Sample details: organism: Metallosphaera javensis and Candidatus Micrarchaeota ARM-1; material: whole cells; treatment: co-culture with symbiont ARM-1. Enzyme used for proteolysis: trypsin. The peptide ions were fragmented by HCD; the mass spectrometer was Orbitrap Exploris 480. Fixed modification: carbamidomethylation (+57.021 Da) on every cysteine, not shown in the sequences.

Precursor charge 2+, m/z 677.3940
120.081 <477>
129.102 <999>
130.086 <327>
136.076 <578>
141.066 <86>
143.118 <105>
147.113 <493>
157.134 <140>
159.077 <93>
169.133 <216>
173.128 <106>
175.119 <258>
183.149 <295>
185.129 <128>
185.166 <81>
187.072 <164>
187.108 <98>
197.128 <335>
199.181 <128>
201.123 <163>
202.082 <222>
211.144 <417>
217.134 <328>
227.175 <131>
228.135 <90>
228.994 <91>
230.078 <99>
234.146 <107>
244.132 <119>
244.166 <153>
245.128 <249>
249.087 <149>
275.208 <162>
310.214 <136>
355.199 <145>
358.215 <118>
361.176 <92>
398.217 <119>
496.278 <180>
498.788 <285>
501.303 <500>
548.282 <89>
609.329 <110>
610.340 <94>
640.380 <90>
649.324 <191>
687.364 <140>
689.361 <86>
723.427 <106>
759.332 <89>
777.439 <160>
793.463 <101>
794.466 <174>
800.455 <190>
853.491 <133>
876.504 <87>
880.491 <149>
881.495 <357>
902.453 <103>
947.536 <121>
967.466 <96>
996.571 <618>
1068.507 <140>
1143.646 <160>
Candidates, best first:
1. IPFPVIADPEKK [99%]
Modified residues: none
Formula: C65H104N14O17
Precursor error: +2.3 ppm
Matched intensity: 48%
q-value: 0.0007
Neutral mass: 1352.773 Da
Order taken from the database: I1-P2, P4-V5, A7-D8, P9-E10
What each peak is:
120.081 <477> "Imm-F"
129.102 <999> "y1-H2O+"
130.086 <327> "y1-NH3+"
136.076 <578> "unknown"
141.066 <86> "unknown"
143.118 <105> "unknown"
147.113 <493> "y1+"
157.134 <140> "unknown"
159.077 <93> "unknown"
169.133 <216> "unknown"
173.128 <106> "unknown"
175.119 <258> "unknown"
183.149 <295> "a2+"
185.129 <128> "unknown"
185.166 <81> "unknown"
187.072 <164> "unknown"
187.108 <98> "unknown"
197.128 <335> "unknown"
199.181 <128> "unknown"
201.123 <163> "unknown"
202.082 <222> "unknown"
211.144 <417> "b2+"
217.134 <328> "unknown"
227.175 <131> "unknown"
228.135 <90> "unknown"
228.994 <91> "unknown"
230.078 <99> "unknown"
234.146 <107> "unknown"
244.132 <119> "unknown"
244.166 <153> "unknown"
245.128 <249> "unknown"
249.087 <149> "unknown"
275.208 <162> "y2+"
310.214 <136> "PVI internal"
355.199 <145> "PEK internal"
358.215 <118> "b3+"
361.176 <92> "unknown"
398.217 <119> "unknown"
496.278 <180> "PVIAD internal"
498.788 <285> "y9++"
501.303 <500> "y4+"
548.282 <89> "unknown"
609.329 <110> "unknown"
610.340 <94> "unknown"
640.380 <90> "unknown"
649.324 <191> "unknown"
687.364 <140> "y6+"
689.361 <86> "unknown"
723.427 <106> "unknown"
759.332 <89> "unknown"
777.439 <160> "unknown"
793.463 <101> "unknown"
794.466 <174> "unknown"
800.455 <190> "y7+"
853.491 <133> "b8+"
876.504 <87> "unknown"
880.491 <149> "unknown"
881.495 <357> "y8-H2O+"
902.453 <103> "unknown"
947.536 <121> "unknown"
967.466 <96> "unknown"
996.571 <618> "y9+"
1068.507 <140> "unknown"
1143.646 <160> "y10+"